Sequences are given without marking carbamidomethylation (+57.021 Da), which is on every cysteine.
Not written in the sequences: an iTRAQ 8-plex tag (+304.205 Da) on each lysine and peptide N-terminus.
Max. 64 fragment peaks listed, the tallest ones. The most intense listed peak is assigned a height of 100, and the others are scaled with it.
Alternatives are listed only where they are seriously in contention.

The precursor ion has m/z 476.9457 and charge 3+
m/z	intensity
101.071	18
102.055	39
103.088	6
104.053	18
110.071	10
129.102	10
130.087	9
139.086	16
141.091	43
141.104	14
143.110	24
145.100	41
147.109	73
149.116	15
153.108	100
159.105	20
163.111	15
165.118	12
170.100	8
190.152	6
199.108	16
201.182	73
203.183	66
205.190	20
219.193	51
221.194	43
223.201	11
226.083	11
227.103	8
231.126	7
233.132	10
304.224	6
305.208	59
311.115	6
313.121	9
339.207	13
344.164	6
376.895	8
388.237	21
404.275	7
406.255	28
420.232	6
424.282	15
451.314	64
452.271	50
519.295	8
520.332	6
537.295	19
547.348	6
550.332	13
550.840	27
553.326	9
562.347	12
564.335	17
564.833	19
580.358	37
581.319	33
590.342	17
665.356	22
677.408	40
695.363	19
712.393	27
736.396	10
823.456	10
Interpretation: TMQALEK
How sure: 85%
Runners-up: nothing close
PTMs: only the fixed ones; Chemical formula: C48[13C]14H109N15[15N]2O18S; Intensity explained: 23%; Bonds covered: 6 of 6; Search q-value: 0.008; Precursor neutral mass: 1427.815 Da; Residues whose order the peaks leave open: none
Assigned peaks: 101.07 immonium Q, 102.06 immonium E, 104.05 immonium M, 305.21 whole tag, 406.26 b1, 451.31 y1, 519.30 b2-H2O, 537.30 b2, 562.35 y2-H2O, 580.36 y2, 665.36 b3, 736.40 b4

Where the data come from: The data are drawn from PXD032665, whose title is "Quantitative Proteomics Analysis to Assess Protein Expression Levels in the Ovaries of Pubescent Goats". The sample derives from Capra hircus. Sample conditions: strain: Anhui white goat; material: ovary; itraq mix: prepubertal and pubertal ovaries. The proteins underwent trypsin digestion. Source instrument: Q Exactive HF.